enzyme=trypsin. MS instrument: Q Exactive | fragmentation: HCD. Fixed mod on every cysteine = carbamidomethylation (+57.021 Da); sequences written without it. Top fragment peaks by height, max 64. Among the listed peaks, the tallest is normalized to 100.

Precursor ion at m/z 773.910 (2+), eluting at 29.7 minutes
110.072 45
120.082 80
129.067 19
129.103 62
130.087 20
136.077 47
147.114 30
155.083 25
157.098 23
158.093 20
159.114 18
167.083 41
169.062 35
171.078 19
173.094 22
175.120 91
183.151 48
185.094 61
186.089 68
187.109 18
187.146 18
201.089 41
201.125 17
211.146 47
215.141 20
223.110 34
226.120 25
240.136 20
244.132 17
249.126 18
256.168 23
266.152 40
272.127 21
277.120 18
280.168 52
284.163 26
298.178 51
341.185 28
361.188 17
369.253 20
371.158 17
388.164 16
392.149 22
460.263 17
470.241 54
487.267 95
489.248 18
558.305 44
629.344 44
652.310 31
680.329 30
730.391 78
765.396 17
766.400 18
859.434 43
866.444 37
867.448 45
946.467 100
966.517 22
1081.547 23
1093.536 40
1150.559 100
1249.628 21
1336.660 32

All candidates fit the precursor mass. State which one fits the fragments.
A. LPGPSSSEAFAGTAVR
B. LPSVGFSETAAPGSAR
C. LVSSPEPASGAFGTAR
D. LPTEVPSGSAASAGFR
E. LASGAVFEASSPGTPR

Candidate B: LPSVGFSETAAPGSAR. Matched fragment ions of the b and y series: 3 for A, 13 for B, 1 for C, 3 for D and 1 for E.

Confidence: 0.99
Interpreted peaks:
F immonium 120.082
int(VG-CO) 129.103
int(PG) 155.083
int(VG) 157.098
y1-NH3 158.093
int(SV-CO) 159.114
int(PS-H2O) 167.083
int(TA) 173.094
y1 175.120
a2 183.151
int(PS) 185.094
int(SV) 187.109
b2 211.146
int(APG) 226.120
int(AAP) 240.136
int(SVG) 244.132
int(PSV-H2O) 266.152
b3-H2O 280.168
int(PSV) 284.163
b3 298.178
int(PSVG) 341.185
y5-NH3 470.241
y5 487.267
y6 558.305
y7 629.344
y8 730.391
prec-NH3^2+ 765.396
y9 859.434
y10 946.467
y11 1093.536
y12 1150.559
y13 1249.628
y14 1336.660